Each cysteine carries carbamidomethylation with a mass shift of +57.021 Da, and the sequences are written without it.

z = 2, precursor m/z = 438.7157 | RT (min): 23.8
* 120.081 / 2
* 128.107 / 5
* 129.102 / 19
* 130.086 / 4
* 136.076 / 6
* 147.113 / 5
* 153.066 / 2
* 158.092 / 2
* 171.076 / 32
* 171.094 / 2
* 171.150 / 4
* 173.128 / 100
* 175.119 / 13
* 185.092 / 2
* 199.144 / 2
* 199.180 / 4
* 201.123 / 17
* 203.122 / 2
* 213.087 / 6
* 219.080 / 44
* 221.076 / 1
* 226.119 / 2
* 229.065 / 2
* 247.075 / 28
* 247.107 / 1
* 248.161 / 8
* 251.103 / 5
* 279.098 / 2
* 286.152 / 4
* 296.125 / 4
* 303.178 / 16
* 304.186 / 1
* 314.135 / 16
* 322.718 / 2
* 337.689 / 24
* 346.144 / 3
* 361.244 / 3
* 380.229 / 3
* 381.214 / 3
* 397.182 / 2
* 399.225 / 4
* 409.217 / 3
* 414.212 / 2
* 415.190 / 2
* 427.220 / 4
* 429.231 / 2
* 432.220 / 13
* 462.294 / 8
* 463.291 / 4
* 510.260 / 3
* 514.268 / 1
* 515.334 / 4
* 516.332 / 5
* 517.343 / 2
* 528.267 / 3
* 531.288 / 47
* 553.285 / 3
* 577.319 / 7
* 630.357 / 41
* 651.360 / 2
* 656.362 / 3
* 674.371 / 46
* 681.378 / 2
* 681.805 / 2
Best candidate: DMVVEQR [high]
Mods: none
Chemical formula: C35H61N11O13S
Mass error: -0.3 ppm
Share of listed intensity explained: 35%
Backbone bonds with an ion: 5 of 6
Protein's organism: Dicentrarchus labrax
Order not fixed by the main ion series: D1-M2
Interpreted peaks: 158.092 [y1-NH3], 175.119 [y1], 219.080 [a2], 229.065 [b2-H2O], 247.075 [b2], 286.152 [y2-NH3], 303.178 [y2], 346.144 [b3], 414.212 [y3-H2O], 415.190 [y3-NH3], 432.220 [y3], 531.288 [y4], 630.357 [y5]
Probably mixed in: TVPDTITK (2+), giving 147.113 [y1], 201.123 [b2], 248.161 [y2], 361.244 [y3], 462.294 [y4], 577.319 [y5], 674.371 [y6]

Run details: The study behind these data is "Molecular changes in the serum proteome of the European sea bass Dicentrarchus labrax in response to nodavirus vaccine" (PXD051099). The biological source of the sample is Dicentrarchus labrax. The peptides result from digestion with trypsin. Instrument used: Orbitrap Exploris 480.